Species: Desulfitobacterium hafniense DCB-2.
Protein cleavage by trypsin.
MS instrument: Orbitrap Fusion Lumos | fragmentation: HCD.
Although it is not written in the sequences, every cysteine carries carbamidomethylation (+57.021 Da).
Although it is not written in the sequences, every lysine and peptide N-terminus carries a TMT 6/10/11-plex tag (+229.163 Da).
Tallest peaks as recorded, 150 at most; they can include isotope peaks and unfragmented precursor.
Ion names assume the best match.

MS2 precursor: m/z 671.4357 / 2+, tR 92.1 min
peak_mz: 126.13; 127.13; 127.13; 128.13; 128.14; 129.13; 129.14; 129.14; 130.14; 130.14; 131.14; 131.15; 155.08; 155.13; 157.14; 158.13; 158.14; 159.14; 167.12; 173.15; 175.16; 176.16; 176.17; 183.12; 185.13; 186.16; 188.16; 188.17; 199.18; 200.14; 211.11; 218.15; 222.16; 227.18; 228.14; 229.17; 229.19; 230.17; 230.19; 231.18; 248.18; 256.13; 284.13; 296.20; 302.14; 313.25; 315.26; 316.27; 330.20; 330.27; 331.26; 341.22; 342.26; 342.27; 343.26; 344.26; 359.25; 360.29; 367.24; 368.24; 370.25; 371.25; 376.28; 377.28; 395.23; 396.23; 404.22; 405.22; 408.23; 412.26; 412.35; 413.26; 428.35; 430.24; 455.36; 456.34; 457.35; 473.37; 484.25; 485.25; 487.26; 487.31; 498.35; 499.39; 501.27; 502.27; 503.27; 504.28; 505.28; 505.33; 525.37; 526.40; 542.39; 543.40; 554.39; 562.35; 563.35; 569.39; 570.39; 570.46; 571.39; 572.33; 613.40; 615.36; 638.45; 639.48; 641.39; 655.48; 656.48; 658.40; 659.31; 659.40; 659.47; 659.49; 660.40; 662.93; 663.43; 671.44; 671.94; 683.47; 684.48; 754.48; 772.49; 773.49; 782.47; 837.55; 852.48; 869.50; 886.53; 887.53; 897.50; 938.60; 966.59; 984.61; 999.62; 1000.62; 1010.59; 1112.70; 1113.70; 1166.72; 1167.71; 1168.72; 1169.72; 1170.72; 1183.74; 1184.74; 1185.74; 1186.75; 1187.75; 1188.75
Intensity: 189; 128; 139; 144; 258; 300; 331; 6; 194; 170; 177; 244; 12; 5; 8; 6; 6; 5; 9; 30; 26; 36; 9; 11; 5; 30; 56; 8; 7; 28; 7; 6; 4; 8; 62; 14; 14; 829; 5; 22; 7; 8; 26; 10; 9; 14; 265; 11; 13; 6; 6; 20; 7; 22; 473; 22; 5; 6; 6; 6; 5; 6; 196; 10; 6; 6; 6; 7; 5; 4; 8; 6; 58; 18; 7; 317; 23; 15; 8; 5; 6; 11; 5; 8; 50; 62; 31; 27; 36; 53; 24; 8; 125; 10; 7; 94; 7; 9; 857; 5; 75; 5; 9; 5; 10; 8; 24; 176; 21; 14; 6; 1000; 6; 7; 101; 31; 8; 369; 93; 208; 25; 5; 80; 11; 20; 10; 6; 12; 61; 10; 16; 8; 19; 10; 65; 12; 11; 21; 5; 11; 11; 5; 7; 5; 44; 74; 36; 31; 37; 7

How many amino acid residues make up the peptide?
8 residues in total.

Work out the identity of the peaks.
y1 +K at 376.28, y2 +E at 505.33, y3 +G at 562.35, y4 +P at 659.40, y4 2+ at 330.20, y5 +I at 772.49, y6 +N at 886.53, y7 +L at 999.62, b1 +L at 343.26, b2 +L at 456.34, b3 +N at 570.39, b4 +I at 683.47, b6 +PG at 837.55, b7 +E at 966.59, y1-NH3 at 359.25, y2-H2O at 487.31, y4-H2O at 641.39, y5-H2O at 754.48, y6-NH3 at 869.50, a1 at 315.26, a2 at 428.35, a3 at 542.39, a4 at 655.48, a7 at 938.60, prec-NH3 2+ at 662.93, prec 2+ at 671.44, internal PG at 155.08, internal LN-CO at 200.14, internal LN at 228.14, internal PGE at 284.13, internal LNI at 341.22, cleaved tag at 230.17, reporter ion at 126.13, reporter ion at 127.13, reporter ion at 127.13, reporter ion at 128.13, reporter ion at 128.14, reporter ion at 129.13, reporter ion at 129.14, reporter ion at 129.14, reporter ion at 130.14, reporter ion at 130.14, reporter ion at 131.14, reporter ion at 131.15, cleaved tag isotope at 231.18, a1 isotope at 316.27, b1 isotope at 344.26, y1 isotope at 377.28, b2 isotope at 457.35, a3 isotope at 543.40, y3 isotope at 563.35, b3 isotope at 571.39, a4 isotope at 656.48, y4 isotope at 660.40, prec-NH3 2+ isotope at 663.43, prec 2+ isotope at 671.94, b4 isotope at 684.48, y5 isotope at 773.49, y6 isotope at 887.53, y7 isotope at 1000.62

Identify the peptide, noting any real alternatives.
LLNIPGEK 99%

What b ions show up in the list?
b1, b2, b3, b4, b6 and b7.

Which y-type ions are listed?
y1, y2, y3, y4, y5, y6 and y7.

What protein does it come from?
FAD-dependent pyridine nucleotide-disulphide oxidoreductase (Dhaf_0851, B8FX28), residues 117 to 124 (other genes whose proteins hold it: 1).